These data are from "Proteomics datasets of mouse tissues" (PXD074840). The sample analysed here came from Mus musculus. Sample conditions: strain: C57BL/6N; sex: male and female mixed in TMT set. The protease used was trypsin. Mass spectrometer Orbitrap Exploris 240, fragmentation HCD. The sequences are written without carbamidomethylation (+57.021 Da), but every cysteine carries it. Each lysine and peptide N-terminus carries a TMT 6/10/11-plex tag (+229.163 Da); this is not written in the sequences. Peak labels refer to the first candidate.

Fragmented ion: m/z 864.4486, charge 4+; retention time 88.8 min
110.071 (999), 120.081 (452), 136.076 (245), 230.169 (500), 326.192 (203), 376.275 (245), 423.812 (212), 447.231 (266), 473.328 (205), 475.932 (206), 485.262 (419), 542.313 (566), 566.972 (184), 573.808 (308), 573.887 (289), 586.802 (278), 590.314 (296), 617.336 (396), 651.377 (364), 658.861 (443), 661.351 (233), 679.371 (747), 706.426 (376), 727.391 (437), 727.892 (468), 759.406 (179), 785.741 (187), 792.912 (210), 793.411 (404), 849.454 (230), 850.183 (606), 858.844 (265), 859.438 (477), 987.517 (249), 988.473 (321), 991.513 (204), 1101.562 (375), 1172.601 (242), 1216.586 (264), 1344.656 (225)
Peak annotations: 110.07 = imm(H), 230.17 = intact tag, 447.23 = y4, 485.26 = b13^3, 542.31 = b4, 573.81 = b10^2, 590.31 = b16^3, 617.34 = y6, 651.38 = a5, 658.86 = b12^2, 679.37 = b5, 727.39 = b13^2, 727.89 = b13^2 M+1, 792.91 = b14^2, 849.45 = b15^2, 859.44 = y8, 988.47 = y9, 1101.56 = y10, 1216.59 = y11, 1344.66 = y12
Top candidate: GAP(+15.99)AHPGLAELGHMLAQTLQDLENQGINTGR (98%)
Elemental formula: C144[13C]4H241N44[15N]O48S | Bond coverage: 15 of 30 | Source protein: Pre-B-cell leukemia transcription factor-interacting protein 1 (Pbxip1, Q3TVI8) | Residues: 422-452 | Protein's organism: Mus musculus | Order taken from the database: G1-A4, P6-E10, L11-G12, Q17-L19, N24-Q25, G26-I27, N28-R31